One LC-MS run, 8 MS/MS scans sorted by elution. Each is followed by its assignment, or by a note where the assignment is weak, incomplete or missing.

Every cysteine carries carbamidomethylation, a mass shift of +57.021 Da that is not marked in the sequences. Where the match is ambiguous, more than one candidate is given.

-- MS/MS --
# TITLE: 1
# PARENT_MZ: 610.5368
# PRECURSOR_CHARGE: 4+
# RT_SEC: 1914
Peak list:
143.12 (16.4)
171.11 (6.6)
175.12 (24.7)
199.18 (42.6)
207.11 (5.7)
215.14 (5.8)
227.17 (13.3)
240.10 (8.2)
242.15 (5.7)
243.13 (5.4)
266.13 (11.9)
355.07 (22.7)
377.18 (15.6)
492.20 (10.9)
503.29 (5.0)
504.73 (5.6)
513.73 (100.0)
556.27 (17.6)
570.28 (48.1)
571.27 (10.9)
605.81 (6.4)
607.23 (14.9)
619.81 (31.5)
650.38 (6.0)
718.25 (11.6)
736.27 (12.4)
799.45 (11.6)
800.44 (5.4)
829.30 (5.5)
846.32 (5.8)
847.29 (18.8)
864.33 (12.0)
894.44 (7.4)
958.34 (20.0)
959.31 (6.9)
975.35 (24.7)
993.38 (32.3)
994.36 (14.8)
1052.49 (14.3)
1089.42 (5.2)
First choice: no reliable match
Precursor neutral mass: 2438.118 Da

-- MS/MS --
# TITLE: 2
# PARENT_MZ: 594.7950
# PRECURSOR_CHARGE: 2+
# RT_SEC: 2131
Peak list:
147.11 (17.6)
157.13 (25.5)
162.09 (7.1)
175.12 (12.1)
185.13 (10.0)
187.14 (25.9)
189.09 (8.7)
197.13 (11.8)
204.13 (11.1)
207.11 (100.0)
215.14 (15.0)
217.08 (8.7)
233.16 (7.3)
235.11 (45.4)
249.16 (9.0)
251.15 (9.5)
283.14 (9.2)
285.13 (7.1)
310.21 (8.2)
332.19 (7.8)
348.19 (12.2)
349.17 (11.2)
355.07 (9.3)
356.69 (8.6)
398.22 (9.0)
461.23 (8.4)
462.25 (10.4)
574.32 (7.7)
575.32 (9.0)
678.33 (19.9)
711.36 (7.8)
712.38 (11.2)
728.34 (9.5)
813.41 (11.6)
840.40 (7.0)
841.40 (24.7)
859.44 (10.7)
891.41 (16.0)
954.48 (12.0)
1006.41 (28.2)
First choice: SFLYSELSN[Deamidated]K
Confidence in the match: confident, 98%
Mods: deamidation on N9 | Theoretical neutral mass: 1187.5710 Da | Organism: Homo sapiens | Precursor neutral mass: 1187.575 Da | Residues whose order the peaks leave open: S1-F2, S5-E6, S8-N9
Assigned peaks:
ion	m/z
y1	147.11
y3	349.17
y4	462.25
y6	678.33
y7	841.40
y8	954.48
b2	235.11
b3	348.19
b7	840.40
a2	207.11
int(SE-CO)	189.09
int(SE)	217.08

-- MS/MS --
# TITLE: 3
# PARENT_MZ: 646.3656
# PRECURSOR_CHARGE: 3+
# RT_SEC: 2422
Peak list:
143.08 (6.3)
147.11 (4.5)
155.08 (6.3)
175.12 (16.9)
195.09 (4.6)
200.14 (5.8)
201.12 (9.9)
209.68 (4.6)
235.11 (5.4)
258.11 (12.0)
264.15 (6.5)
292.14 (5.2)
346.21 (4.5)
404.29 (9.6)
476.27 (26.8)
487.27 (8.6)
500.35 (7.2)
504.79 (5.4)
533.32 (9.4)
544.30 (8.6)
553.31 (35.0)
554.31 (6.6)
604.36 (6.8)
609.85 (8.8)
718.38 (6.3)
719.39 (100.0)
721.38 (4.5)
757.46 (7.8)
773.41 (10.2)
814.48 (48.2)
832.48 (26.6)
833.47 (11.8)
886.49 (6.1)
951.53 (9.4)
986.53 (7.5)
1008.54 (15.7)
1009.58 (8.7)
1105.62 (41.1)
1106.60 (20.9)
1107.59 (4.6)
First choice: KAIIASNIMYIVGQYPR
Confidence in the match: doubtful, 30%
Precursor neutral mass: 1936.075 Da
Assigned peaks:
ion	m/z
y1	175.12
y6	719.39
y7	832.48
b2	200.14
b10	1105.62
b10²⁺	553.31
b11²⁺	609.85
b15²⁺	833.47
b10-H2O²⁺	544.30

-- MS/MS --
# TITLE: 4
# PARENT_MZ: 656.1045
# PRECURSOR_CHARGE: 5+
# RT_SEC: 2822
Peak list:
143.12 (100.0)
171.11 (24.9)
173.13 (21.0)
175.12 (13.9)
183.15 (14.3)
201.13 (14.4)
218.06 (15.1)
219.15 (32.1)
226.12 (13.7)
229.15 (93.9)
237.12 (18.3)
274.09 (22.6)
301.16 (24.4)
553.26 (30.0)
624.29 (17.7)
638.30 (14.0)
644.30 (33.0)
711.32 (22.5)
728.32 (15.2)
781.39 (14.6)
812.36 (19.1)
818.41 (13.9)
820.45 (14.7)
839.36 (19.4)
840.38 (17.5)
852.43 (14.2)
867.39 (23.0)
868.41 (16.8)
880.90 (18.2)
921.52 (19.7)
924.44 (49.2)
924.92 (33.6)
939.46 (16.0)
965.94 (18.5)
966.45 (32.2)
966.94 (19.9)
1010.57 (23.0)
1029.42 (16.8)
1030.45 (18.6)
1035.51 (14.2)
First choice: GLTEGLHGFHVHEFGDNTAGCTSAGPHFNPL
Confidence in the match: tentative, 60%
Precursor neutral mass: 3275.486 Da
Assigned peaks:
ion	m/z
y2	229.15
y7	781.39
y8	852.43
y9	939.46
b2	171.11
b16²⁺	867.39
b17²⁺	924.44
b18-H2O²⁺	965.94
b20-NH3²⁺	1030.45
a2	143.12
int(AGP)	226.12

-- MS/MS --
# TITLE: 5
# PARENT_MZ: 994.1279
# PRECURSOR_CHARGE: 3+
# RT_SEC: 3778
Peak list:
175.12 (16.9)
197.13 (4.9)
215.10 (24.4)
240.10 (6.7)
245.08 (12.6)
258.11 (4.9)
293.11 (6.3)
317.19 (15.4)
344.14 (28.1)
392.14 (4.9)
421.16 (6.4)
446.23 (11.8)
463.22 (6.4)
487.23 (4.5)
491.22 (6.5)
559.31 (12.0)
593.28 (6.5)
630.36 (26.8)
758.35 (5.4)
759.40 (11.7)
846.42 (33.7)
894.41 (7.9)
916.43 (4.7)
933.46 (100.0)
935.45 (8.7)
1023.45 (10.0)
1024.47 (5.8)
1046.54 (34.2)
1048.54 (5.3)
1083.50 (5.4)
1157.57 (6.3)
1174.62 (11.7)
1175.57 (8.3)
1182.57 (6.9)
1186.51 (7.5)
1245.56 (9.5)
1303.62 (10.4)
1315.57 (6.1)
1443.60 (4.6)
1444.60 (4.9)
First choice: VDEFPLGGHMVSDEYEQLSSEALEAAR as its M+1 isotope
Confidence in the match: leaning, 80%
Runners-up: VDEFPLGGHMVSDEYEQ[Deamidated]LSSEALEAAR [doubtful, 5%]
A deamidated peptide is hard to tell from a heavier isotope of the unmodified one.
Organism: Homo sapiens | Precursor neutral mass: 2979.362 Da (M+1 peak)
Assigned peaks, assuming the first:
ion	m/z
y1	175.12
y3	317.19
y4	446.23
y5	559.31
y6	630.36
y7	759.40
y8	846.42
y9	933.46
y10	1046.54
y11	1174.62
b2	215.10
b3	344.14
b4	491.22
b10	1083.50
b11	1182.57
y9-NH3	916.43
y11-NH3	1157.57
int(EQ-H2O)	240.10
int(DE)	245.08
int(EQ)	258.11
int(EY)	293.11
int(DEF)	392.14
int(PLGGHM)	593.28

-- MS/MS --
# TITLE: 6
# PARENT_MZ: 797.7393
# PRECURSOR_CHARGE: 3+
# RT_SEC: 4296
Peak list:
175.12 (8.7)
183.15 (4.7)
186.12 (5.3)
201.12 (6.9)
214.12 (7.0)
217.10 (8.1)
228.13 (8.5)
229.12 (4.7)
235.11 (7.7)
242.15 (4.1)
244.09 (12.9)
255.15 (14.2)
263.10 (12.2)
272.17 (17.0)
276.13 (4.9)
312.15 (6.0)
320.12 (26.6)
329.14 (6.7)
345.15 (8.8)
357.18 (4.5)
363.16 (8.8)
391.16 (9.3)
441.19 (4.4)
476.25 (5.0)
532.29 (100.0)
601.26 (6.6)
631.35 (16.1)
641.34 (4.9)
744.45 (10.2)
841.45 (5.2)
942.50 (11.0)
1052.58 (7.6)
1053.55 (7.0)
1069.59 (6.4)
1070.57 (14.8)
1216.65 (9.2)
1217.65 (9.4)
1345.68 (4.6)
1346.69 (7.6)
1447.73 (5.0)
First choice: FDGALNVDLTEFQT[Dehydrated]NLVPYPR
Confidence in the match: tentative, 45%
Runners-up: FDGALNVDLTE[Dehydrated]FQTNLVPYPR [doubtful, 15%]; FDGALNVDLT[Dehydrated]EFQTNLVPYPR [doubtful, 15%]; FDGALNVD[Dehydrated]LTEFQTNLVPYPR [doubtful, 5%]
Positional isomers that this scan does not fully resolve.
Precursor neutral mass: 2390.196 Da
Assigned peaks, assuming the first:
ion	m/z
y1	175.12
y2	272.17
y4	532.29
y5	631.35
y6	744.45
y9	1069.59
y10	1216.65
y11	1345.68
b2	263.10
b3	320.12
b4	391.16
y2-NH3	255.15
y7-NH3	841.45
y9-NH3	1052.58
b6-NH3	601.26
a2	235.11
int(NV)	214.12
int(DL)	229.12
int(GAL)	242.15
int(DGA)	244.09
int(DGAL)	357.18
y10 iso1	1217.65

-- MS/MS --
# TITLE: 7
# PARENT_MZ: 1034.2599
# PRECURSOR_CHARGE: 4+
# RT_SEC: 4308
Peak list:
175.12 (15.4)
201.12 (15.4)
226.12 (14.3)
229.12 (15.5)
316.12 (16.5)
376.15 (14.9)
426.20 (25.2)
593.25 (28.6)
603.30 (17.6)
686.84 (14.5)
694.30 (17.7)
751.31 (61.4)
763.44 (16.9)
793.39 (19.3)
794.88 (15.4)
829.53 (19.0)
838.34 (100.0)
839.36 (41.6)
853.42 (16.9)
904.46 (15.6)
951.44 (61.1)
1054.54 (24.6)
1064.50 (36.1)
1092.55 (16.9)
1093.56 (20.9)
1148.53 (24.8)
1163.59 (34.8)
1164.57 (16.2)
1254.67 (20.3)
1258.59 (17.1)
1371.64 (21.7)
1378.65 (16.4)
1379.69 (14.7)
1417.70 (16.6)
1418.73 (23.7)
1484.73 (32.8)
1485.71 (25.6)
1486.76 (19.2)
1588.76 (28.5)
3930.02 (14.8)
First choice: DRFPYLSESYLITTDAAGSIATATPDGGVVLISGTGSNCR as its M+1 isotope
Confidence in the match: fairly confident, 90%
Mods: only the fixed ones | Theoretical neutral mass: 4132.0059 Da | Organism: Homo sapiens | Precursor neutral mass: 4133.010 Da (M+1 peak) | Residues whose order the peaks leave open: D1-Y10, T14-T24, P25-V29, G36-C39
Assigned peaks:
ion	m/z
y1	175.12
y5	593.25
y6	694.30
y7	751.31
y7²⁺	376.15
y8	838.34
y9	951.44
y10	1064.50
y11	1163.59
y16	1588.76
y16²⁺	794.88
b10	1258.59
b11	1371.64
b12	1484.73
b13²⁺	793.39
b29²⁺	1485.71
int(LS)	201.12

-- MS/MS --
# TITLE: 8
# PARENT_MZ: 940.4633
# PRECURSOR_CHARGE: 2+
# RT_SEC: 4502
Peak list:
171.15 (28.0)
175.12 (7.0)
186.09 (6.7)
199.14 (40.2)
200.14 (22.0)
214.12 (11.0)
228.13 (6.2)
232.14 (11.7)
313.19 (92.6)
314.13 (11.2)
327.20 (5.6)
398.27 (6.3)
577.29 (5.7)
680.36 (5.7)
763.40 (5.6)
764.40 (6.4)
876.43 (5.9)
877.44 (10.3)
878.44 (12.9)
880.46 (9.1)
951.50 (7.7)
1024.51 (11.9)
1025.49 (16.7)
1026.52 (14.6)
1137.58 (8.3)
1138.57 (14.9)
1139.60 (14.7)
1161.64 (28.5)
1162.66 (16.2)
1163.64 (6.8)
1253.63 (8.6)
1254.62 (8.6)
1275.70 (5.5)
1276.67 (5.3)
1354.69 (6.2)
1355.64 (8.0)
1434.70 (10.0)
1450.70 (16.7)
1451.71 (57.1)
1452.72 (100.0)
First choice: GQETSTN[Deamidated]PIASIFAWTR
Confidence in the match: leaning, 75%
Precursor neutral mass: 1878.912 Da
Assigned peaks:
ion	m/z
y1	175.12
y5	680.36
y7	880.46
y8	951.50
y10	1161.64
y11	1276.67
b2	186.09

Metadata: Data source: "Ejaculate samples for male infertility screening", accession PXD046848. The sample was sourced from Homo sapiens. The study compares the proteome of whole ejaculate with the proteomes of seminal plasma and spermatozoa separated from the same ejaculate. The aim is to judge whether ejaculate can serve as a simple specimen for protein markers of male fertility. Semen came from three healthy normozoospermic fertile donors; each fraction was measured by label-free shotgun proteomics with technical replicate injections. Sample conditions: material: spermatozoa; clinical group: healthy normozoospermic fertile. Proteolytic enzyme: trypsin. Measurements were performed with Q Exactive HF as the instrument.